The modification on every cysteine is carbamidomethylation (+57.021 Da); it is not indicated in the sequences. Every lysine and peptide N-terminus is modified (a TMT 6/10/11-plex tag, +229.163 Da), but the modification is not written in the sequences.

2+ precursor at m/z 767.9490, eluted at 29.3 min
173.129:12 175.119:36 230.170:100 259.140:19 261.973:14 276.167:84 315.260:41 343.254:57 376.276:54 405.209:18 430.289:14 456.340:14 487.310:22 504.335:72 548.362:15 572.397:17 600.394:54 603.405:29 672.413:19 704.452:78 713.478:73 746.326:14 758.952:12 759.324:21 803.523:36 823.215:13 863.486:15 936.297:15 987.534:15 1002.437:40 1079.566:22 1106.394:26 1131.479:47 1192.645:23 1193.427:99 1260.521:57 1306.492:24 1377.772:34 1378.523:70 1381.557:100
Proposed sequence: LLSEWEATK
Probability correct: 0.99
Lower-ranked matches: -
Modifications: only the fixed ones; Formula: C65[13C]8H117N13[15N]2O20; Mass error: +1.7 ppm; Bond coverage: 5 of 8; Protein: DNA topoisomerase I (CHLRE_03g178600v5, A0A2K3DXL6); Organism: Chlamydomonas reinhardtii; Precursor neutral mass: 1533.883 Da; Order not shown by the fragments: S3-E4, W5-E6, A7-T8
Matched peaks:
173.129 12 n/a
175.119 36 n/a
230.170 100 cleaved tag
259.140 19 n/a
261.973 14 n/a
276.167 84 n/a
315.260 41 a1
343.254 57 b1
376.276 54 y1
405.209 18 n/a
430.289 14 n/a
456.340 14 b2
487.310 22 n/a
504.335 72 n/a
548.362 15 y3
572.397 17 n/a
600.394 54 n/a
603.405 29 n/a
672.413 19 b4
704.452 78 n/a
713.478 73 n/a
746.326 14 n/a
758.952 12 p-H2O²⁺
759.324 21 n/a
803.523 36 n/a
823.215 13 n/a
863.486 15 y5
936.297 15 n/a
987.534 15 b6
1002.437 40 n/a
1079.566 22 y7
1106.394 26 n/a
1131.479 47 n/a
1192.645 23 y8
1193.427 99 n/a
1260.521 57 n/a
1306.492 24 n/a
1377.772 34 n/a
1378.523 70 n/a
1381.557 100 n/a

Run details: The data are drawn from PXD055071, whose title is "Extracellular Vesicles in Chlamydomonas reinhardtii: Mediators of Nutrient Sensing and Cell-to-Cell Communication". The sample was sourced from Chlamydomonas reinhardtii. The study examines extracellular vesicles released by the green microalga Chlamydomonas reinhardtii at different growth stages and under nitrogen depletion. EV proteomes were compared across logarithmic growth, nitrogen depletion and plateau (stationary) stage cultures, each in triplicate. Recorded for this sample: material: extracellular vesicles from culture medium. Proteins were proteolysed with trypsin. Instrument used: Orbitrap Fusion. Fragmentation used: HCD.